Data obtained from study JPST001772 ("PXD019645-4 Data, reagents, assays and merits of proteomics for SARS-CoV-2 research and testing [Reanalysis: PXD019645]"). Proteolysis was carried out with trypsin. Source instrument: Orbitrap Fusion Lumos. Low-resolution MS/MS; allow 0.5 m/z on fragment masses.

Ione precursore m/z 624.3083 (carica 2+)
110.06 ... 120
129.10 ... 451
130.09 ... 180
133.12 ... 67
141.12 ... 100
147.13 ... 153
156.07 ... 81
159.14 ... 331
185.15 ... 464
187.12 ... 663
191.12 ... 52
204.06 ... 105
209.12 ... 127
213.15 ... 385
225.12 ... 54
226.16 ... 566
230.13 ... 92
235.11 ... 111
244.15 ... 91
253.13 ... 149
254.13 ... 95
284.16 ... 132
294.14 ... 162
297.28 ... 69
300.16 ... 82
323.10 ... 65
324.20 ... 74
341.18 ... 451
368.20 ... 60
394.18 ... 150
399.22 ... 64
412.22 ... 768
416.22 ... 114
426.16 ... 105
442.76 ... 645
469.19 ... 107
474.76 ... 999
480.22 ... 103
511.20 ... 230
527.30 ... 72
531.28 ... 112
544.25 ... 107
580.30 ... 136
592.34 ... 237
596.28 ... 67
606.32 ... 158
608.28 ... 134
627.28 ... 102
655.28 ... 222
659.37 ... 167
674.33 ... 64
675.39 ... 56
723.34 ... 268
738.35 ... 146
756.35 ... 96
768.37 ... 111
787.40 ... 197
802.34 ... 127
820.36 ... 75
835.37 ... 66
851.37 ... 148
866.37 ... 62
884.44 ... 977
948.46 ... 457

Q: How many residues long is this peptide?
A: It contains 10 residues.

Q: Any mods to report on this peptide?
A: Yes, it has oxidation on M9.

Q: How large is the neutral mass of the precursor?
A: 1246.602 Da, i.e. (m/z − 1.00728) × 2.

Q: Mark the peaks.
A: 474.76 -> y7^2+, 187.12 -> b2, 948.46 -> y7, 129.10 -> y1-H2O, 159.14 -> imm W, 723.34 -> y5, 294.14 -> y2, 147.13 -> y1, 851.37 -> y6, 608.28 -> y4, 531.28 -> y8^2+, 768.37 -> b7, 426.16 -> y6^2+, 480.22 -> y3, 300.16 -> b3, 596.28 -> y9^2+

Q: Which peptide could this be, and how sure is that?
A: {"GEIPKDQWM(+15.99)K": 0.99}

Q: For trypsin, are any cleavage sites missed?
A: 1, on the C-terminal side of K5.

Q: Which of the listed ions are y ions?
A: y1, y2, y3, y4, y5, y6, y7, y8 and y9.